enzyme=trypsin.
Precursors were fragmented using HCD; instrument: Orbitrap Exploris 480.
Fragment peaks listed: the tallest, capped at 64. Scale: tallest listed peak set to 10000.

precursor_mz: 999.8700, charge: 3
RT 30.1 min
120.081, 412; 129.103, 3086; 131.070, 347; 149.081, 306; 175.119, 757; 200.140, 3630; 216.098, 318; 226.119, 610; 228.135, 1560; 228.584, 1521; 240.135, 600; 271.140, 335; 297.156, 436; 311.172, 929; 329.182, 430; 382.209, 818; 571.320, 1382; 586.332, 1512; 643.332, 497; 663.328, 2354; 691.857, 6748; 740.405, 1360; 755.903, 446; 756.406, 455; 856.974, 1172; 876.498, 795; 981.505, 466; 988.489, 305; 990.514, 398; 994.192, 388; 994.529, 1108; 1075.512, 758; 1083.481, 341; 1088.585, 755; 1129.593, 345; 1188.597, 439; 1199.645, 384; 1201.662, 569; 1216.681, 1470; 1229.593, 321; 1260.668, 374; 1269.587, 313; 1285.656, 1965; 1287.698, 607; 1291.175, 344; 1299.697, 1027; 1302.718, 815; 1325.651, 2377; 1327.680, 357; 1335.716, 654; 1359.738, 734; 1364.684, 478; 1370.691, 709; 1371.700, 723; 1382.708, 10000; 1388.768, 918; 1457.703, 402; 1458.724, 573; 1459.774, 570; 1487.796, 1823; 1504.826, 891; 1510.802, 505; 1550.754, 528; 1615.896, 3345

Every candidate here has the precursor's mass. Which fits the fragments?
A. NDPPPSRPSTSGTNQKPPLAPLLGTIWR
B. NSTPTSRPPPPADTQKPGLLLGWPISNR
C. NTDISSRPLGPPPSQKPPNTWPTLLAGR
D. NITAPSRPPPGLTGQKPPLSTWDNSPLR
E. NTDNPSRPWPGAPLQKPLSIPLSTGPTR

Answer: D, NITAPSRPPPGLTGQKPPLSTWDNSPLR. Matched b and y ions by option: 2 for A, 3 for B, 2 for C, 23 for D and 2 for E.

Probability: 0.99
Fragment matches: y1 at 175.119, a2 at 200.140, b2 at 228.135, b3-H2O at 311.172, b3 at 329.182, b4-H2O at 382.209, y5 at 586.332, y11++ at 643.332, y12++ at 691.857, b7 at 740.405, y13++ at 755.903, y13++ isotope at 756.406, b17++ at 856.974, y8 at 988.489, p-NH3+++ at 994.192, p-NH3+++ isotope at 994.529, y9 at 1075.512, b11 at 1088.585, y21++ at 1129.593, y10 at 1188.597, b12 at 1201.662, y11 at 1285.656, y24-NH3++ at 1291.175, y24++ at 1299.697, b13 at 1302.718, b14 at 1359.738, y12-H2O at 1364.684, y12 at 1382.708, b15 at 1487.796, y13 at 1510.802, b16 at 1615.896